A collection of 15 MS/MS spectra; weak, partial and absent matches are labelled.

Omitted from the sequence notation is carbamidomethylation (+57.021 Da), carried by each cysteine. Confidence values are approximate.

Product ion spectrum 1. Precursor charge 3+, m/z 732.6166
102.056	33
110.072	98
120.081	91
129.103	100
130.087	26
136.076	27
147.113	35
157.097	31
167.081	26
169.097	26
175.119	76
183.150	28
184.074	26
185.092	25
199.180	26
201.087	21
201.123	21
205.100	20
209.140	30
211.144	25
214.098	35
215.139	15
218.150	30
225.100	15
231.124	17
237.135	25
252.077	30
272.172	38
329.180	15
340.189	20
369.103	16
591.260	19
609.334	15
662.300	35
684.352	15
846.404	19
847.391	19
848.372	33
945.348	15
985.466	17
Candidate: KHHAESSSSS(ph)DDGEAEDEAK (confidence 20%); alternatively KHHAES(ph)SSSSDDGEAEDEAK (confidence 20%); alternatively KHHAESS(ph)SSSDDGEAEDEAK (confidence 15%); alternatively KHHAESSSS(ph)SDDGEAEDEAK (confidence 15%); alternatively none of these (confidence 30%)
These differ only in where the modification sits.
Peak annotations, assuming the first:
mz,ion
129.103,y1-H2O
110.072,H immonium
662.300,y6
147.113,y1
102.056,E immonium
848.372,y8
218.150,y2
130.087,y1-NH3
201.123,y2-NH3
591.260,y5
329.180,y3-H2O

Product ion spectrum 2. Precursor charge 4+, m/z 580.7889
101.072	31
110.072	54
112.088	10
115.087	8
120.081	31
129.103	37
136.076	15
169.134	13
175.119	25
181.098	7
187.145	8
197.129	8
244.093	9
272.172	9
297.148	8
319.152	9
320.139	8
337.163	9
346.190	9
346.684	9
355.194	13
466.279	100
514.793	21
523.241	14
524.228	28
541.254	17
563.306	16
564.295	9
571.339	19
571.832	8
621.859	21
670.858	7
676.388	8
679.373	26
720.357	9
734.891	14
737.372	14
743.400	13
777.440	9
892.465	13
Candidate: QAHFGPVQDTLTVRHS(ph)PPPR (confidence 80%); alternatively QAHFGPVQDTLT(ph)VRHSPPPR (confidence 15%)
These differ only in where the modification sits.
Peak annotations, assuming the first:
mz,ion
466.279,y4
110.072,H immonium
101.072,a1
120.081,F immonium
524.228,b5-NH3
679.373,y12-H3PO4^2
175.119,y1
621.859,y11-H3PO4^2
514.793,y9-H3PO4^2
571.339,y10-H3PO4^2
541.254,b5
523.241,b5-H2O
737.372,b7
743.400,y13-H3PO4^2
169.134,internal-PV-CO
112.088,R-NH3 immonium
319.152,b3-H2O
272.172,y2
337.163,b3
244.093,internal-QD
720.357,b7-NH3
320.139,b3-NH3
197.129,internal-PV
670.858,y11^2

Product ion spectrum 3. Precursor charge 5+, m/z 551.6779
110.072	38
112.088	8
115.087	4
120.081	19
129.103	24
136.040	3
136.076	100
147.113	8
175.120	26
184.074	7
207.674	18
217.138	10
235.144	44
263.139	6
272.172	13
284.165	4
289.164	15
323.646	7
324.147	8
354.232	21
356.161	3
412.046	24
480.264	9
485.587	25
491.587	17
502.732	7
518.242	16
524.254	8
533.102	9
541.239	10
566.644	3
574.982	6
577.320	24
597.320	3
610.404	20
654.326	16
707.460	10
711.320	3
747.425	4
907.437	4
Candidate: YVSGTSHALPPTNTHTTTT(ph)PPKLPR (confidence 15%); alternatively YVS(ph)GTSHALPPTNTHTTTTPPKLPR (confidence 5%); alternatively YVSGTSHALPPTNTHTTT(ph)TPPKLPR (confidence 5%); alternatively YVSGTSHALPPTNTHT(ph)TTTPPKLPR (confidence 5%); alternatively none of these (confidence 70%)
These differ only in where the modification sits.
Peak annotations, assuming the first:
mz,ion
136.076,Y immonium
235.144,a2
110.072,H immonium
175.120,y1
354.232,y6^2
610.404,y5
654.326,b13-H2O^2
272.172,y2
707.460,y6
112.088,R-NH3 immonium
263.139,b2

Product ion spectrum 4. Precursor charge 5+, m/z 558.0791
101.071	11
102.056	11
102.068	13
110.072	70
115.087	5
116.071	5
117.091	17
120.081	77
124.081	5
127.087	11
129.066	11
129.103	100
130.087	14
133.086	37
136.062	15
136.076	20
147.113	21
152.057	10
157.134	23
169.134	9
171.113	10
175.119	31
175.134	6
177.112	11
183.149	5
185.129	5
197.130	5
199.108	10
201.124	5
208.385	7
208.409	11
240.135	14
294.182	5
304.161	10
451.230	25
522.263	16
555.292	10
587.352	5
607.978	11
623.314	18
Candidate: RS(ph)SIEKPTITTPGHLHSSGPTAFER (confidence 30%); alternatively RSS(ph)IEKPTITTPGHLHSSGPTAFER (confidence 25%); alternatively RSSIEKPTITT(ph)PGHLHSSGPTAFER (confidence 10%); alternatively RSSIEKPTITTPGHLHS(ph)SGPTAFER (confidence 10%); alternatively none of these (confidence 25%)
These differ only in where the modification sits.
Peak annotations, assuming the first:
mz,ion
120.081,F immonium
110.072,H immonium
175.119,y1
451.230,y3
623.314,y5
522.263,y4
102.056,E immonium
304.161,y2
555.292,b5-H3PO4

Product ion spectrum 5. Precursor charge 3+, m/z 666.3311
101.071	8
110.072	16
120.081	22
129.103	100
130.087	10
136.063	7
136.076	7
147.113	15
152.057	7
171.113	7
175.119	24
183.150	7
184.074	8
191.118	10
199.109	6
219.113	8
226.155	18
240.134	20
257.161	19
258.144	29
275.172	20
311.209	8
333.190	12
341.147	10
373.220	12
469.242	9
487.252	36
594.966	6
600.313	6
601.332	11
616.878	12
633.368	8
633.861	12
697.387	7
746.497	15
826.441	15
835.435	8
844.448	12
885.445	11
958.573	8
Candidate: KTPPIHVNGEPTVSS(ph)PTR (confidence 35%); alternatively KTPPIHVNGEPTVS(ph)SPTR (confidence 10%); alternatively KTPPIHVNGEPT(ph)VSSPTR (confidence 5%); alternatively none of these (confidence 50%)
These differ only in where the modification sits.
Peak annotations, assuming the first:
mz,ion
175.119,y1
110.072,H immonium
826.441,y8-H3PO4
373.220,y3
835.435,y16-H3PO4^2

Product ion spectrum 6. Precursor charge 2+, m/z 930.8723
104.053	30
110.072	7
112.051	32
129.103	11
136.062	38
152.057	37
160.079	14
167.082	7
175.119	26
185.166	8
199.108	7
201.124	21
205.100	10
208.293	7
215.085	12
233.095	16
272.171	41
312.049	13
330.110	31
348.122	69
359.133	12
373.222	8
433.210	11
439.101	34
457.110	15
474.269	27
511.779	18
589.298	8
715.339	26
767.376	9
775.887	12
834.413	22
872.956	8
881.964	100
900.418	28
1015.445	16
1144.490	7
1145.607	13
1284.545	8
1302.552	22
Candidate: MTDIGTEDGQGS(ph)DTTPR (confidence 99%)
Modified residues: phosphorylation on S12 | Formula: C69H114N21O35PS | Calculated mass: 1859.7245 Da | Precursor mass error: +3.0 ppm | Order taken from the database: M1-T2, I4-S12
Peak annotations:
mz,ion
348.122,b3
272.171,y2
330.110,b3-H2O
104.053,M immonium
900.418,y9-H3PO4
474.269,y4
175.119,y1
715.339,y7-H3PO4
1302.552,y13-H3PO4
233.095,b2
1015.445,y10-H3PO4
215.085,b2-H2O
205.100,a2
373.222,y3
589.298,y5
1144.490,y11-H3PO4
199.108,internal-TP

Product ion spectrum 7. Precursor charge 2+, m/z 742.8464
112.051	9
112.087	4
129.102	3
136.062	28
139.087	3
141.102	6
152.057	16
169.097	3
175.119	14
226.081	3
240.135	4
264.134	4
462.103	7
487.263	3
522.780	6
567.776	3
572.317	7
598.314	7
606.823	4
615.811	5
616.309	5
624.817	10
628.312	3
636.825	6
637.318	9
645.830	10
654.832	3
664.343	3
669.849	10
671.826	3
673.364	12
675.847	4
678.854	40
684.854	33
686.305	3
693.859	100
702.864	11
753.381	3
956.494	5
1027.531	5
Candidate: SSS(ph)VAGSRPGLSGSR (confidence 60%); alternatively S(ph)SSVAGSRPGLSGSR (confidence 20%); alternatively SS(ph)SVAGSRPGLSGSR (confidence 5%)
These differ only in where the modification sits.
Peak annotations, assuming the first:
mz,ion
693.859,parent-H3PO4^2
175.119,y1
673.364,y7
572.317,y12^2
522.780,y11^2
1027.531,y11-NH3
956.494,y10-NH3
606.823,y13-H3PO4^2
112.087,R-NH3 immonium
487.263,y10^2

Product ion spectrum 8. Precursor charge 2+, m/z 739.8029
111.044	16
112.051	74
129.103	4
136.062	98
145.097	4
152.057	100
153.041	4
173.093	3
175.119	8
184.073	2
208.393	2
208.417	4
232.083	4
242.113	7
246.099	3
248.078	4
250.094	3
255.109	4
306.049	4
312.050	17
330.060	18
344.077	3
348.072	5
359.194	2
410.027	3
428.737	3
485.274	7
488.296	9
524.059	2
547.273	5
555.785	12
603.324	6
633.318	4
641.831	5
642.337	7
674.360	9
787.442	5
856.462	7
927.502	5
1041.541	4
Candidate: TAS(ph)NAS(ph)LADANKR (confidence 80%); alternatively T(ph)ASNAS(ph)LADANKR (confidence 10%)
These differ only in where the modification sits.
Peak annotations, assuming the first:
mz,ion
674.360,y6
488.296,y4
175.119,y1
242.113,b3-H3PO4
856.462,y8-H3PO4
603.324,y5
927.502,y9-H3PO4
787.442,y7
145.097,a2
1041.541,y10-H3PO4
428.737,y8-H3PO4^2
173.093,b2

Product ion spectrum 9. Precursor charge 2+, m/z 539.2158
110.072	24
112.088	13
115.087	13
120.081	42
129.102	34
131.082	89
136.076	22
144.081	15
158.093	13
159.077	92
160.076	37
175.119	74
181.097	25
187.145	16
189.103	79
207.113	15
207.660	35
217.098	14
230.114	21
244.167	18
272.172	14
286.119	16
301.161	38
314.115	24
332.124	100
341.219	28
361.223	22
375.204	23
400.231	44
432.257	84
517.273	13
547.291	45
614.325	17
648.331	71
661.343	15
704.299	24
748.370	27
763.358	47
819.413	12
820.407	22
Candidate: S(ph)FDTDASVR (confidence 99%)
Modified residues: phosphorylation on S1 | Formula: C41H65N12O20P | Calculated mass: 1076.4176 Da | Precursor mass error: -0.5 ppm | Order taken from the database: S1-F2, T4-D5, S7-V8
Peak annotations:
mz,ion
332.124,b3-H3PO4
432.257,y4
175.119,y1
648.331,y6
763.358,y7
120.081,F immonium
361.223,y3
217.098,b2-H3PO4
158.093,y1-NH3
112.088,R-NH3 immonium

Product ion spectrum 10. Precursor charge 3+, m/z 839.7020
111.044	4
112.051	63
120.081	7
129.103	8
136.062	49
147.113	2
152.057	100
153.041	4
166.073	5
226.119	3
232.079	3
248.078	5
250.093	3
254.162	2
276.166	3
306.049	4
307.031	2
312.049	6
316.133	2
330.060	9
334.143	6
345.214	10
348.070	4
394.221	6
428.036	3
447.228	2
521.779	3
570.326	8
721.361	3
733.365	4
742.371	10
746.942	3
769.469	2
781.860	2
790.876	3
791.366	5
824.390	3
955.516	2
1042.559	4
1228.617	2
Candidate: KDAAAS(ph)GTAS(ph)PATGESGEAKPQPTK (confidence 35%); alternatively KDAAASGTAS(ph)PAT(ph)GESGEAKPQPTK (confidence 20%); alternatively KDAAASGT(ph)AS(ph)PATGESGEAKPQPTK (confidence 15%); alternatively KDAAAS(ph)GTASPAT(ph)GESGEAKPQPTK (confidence 10%); alternatively none of these (confidence 20%)
These differ only in where the modification sits.
Peak annotations, assuming the first:
mz,ion
345.214,y3
129.103,y1-H2O
570.326,y5
1042.559,y10
226.119,b2-H2O
521.779,y10^2
147.113,y1
955.516,y9
769.469,y7
1228.617,y12

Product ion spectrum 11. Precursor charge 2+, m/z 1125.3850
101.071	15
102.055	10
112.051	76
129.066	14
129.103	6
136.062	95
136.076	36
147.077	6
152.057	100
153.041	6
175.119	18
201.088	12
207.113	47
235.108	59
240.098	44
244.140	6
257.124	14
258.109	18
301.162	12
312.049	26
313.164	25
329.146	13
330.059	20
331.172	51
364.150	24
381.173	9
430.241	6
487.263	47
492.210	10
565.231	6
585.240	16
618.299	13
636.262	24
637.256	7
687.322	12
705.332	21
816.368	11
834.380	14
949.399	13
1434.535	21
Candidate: YAEQQGS(ph)DDEDESMGVSS(ph)R (confidence 90%); alternatively YAEQQGS(ph)DDEDESMGVS(ph)SR (confidence 5%)
These differ only in where the modification sits.
Modified residues: phosphorylation on S7 and phosphorylation on S18 | Formula: C81H126N24O45P2S | Calculated mass: 2248.7505 Da | Precursor mass error: +2.2 ppm | Order taken from the database: Y1-A2, Q5-M14, G15-S18
Peak annotations, assuming the first:
mz,ion
235.108,b2
331.172,y3-H3PO4
487.263,y5-H3PO4
207.113,a2
136.076,Y immonium
364.150,b3
705.332,y7-H3PO4
175.119,y1
585.240,y5
101.071,Q immonium
834.380,y8-H3PO4
618.299,y6-H3PO4
949.399,y9-H3PO4
329.146,internal-AEQ
492.210,b4
102.055,E immonium
430.241,y4-H3PO4
244.140,y2-H3PO4

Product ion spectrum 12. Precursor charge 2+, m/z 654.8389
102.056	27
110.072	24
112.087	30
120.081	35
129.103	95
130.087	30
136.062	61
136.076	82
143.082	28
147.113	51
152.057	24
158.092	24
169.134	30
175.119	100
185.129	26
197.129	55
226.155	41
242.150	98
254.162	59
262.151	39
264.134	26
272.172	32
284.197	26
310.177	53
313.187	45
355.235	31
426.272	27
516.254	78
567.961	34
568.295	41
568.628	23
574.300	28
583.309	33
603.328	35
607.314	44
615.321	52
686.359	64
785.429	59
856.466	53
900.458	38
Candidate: AAVIAVAVGGTGS(ph)R (confidence 55%); alternatively AAVIAVAVGGT(ph)GSR (confidence 45%)
These differ only in where the modification sits.
Peak annotations, assuming the first:
mz,ion
175.119,y1
242.150,b3
516.254,y6-H3PO4
686.359,y8-H3PO4
785.429,y9-H3PO4
856.466,y10-H3PO4
615.321,y7-H3PO4
355.235,b4
112.087,R-NH3 immonium
143.082,b2
426.272,b5
284.197,internal-AVI
158.092,y1-NH3

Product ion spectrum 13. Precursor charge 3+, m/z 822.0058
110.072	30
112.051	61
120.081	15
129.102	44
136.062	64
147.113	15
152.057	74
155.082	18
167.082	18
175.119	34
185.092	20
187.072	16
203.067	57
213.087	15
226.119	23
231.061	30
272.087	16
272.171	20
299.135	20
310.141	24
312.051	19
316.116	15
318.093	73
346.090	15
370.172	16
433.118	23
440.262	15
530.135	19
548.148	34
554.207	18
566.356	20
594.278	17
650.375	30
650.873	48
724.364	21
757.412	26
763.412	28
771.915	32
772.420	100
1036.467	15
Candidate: DAIDDDDEAVPSNAAENQSGESSK (confidence 60%); alternatively none of these (confidence 40%)
Peak annotations:
mz,ion
129.102,y1-H2O
594.278,y6
187.072,b2
147.113,y1
1036.467,y10

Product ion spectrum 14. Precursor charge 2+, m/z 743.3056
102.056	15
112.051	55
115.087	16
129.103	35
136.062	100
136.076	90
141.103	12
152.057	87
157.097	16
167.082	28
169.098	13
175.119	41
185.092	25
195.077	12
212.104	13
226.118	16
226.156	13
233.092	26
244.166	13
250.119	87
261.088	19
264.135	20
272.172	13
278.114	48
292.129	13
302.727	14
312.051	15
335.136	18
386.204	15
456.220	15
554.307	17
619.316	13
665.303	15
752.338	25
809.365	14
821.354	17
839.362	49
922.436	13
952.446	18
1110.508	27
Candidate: NYGTLSSGGGYSS(ph)R (confidence 55%); alternatively NYGTLSSGGGYS(ph)SR (confidence 25%); alternatively NYGTLSS(ph)GGGYSSR (confidence 10%)
These differ only in where the modification sits.
Peak annotations, assuming the first:
mz,ion
136.076,Y immonium
250.119,a2
839.362,y9-H3PO4
278.114,b2
175.119,y1
1110.508,y12-H3PO4
752.338,y8-H3PO4
261.088,b2-NH3
335.136,b3
952.446,y10-H3PO4
665.303,y7-H3PO4

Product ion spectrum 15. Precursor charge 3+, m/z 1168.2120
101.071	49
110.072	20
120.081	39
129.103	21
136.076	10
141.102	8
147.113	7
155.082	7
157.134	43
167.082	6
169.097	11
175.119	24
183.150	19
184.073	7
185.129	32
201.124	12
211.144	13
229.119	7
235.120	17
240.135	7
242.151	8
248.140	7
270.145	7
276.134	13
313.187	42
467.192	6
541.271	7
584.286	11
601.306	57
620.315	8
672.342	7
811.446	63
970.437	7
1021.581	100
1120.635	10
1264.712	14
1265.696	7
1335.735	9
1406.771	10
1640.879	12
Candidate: AIQFGFDES(ph)PAITHST(ph)PHAAGSVPIPIPGSNAR (confidence 35%); alternatively AIQFGFDES(ph)PAITHS(ph)TPHAAGSVPIPIPGSNAR (confidence 20%); alternatively AIQFGFDES(ph)PAIT(ph)HSTPHAAGSVPIPIPGSNAR (confidence 15%); alternatively AIQFGFDESPAITHS(ph)T(ph)PHAAGSVPIPIPGSNAR (confidence 10%); alternatively none of these (confidence 20%)
These differ only in where the modification sits.
Peak annotations, assuming the first:
mz,ion
1021.581,y10
811.446,y8
601.306,y6
101.071,Q immonium
157.134,a2
313.187,b3
120.081,F immonium
185.129,b2
175.119,y1
110.072,H immonium
183.150,internal-PI-CO
235.120,internal-PH
1264.712,y13
276.134,internal-QF
211.144,internal-PI
1640.879,y17
584.286,y6-NH3
169.097,internal-PA
1406.771,y15
1120.635,y11
1335.735,y14
141.102,internal-PA-CO
242.151,internal-IQ
155.082,internal-PG
248.140,internal-QF-CO
467.192,internal-FGFD

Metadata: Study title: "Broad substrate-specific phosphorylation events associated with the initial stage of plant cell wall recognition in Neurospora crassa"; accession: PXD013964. The sample was sourced from Neurospora crassa. The sample was digested using trypsin. The instrument used was Q Exactive.